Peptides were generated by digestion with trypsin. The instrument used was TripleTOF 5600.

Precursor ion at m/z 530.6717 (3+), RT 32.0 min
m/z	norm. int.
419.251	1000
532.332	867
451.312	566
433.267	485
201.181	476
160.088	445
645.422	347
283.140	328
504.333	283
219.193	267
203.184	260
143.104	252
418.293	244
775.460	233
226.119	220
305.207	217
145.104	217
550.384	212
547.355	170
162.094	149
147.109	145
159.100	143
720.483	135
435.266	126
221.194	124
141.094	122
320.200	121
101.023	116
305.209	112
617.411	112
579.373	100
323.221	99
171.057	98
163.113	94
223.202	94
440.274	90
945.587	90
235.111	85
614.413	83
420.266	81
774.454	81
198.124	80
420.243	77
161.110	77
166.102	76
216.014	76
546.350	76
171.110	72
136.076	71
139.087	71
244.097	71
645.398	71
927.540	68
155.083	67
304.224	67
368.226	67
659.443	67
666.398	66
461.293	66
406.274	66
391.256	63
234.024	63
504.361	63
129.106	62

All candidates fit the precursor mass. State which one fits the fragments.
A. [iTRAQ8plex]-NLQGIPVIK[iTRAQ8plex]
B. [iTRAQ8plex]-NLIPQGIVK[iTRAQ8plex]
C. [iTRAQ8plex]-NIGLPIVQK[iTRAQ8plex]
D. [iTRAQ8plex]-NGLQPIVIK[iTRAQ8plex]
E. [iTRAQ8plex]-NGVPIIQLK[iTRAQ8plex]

Option B, [iTRAQ8plex]-NLIPQGIVK[iTRAQ8plex]. Matched b and y ions: 4 for A, 8 for B, 4 for C, 3 for D and 2 for E.

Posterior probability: 99%
What each peak is:
mz,ion
305.209,tag ion
391.256,a1
419.251,b1
451.312,y1
504.333,a2
532.332,b2
550.384,y2
617.411,a3
645.422,b3
720.483,y4
927.540,b6
945.587,y6